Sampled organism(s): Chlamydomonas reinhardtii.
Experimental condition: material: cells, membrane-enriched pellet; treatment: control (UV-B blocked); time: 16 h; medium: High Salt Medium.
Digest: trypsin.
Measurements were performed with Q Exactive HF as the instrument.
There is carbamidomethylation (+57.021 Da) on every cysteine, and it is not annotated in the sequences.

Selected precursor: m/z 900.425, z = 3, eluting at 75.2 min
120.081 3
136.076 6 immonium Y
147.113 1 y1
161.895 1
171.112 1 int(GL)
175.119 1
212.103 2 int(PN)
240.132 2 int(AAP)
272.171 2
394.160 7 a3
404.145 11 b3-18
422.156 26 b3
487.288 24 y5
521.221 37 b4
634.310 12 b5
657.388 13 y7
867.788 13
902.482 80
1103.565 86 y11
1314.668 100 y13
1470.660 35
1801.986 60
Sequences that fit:
  [Formyl]-ETYVLYQCGTAAPNPADYGLPAATK (prob. 0.35)
Measured neutral mass: 2698.253 Da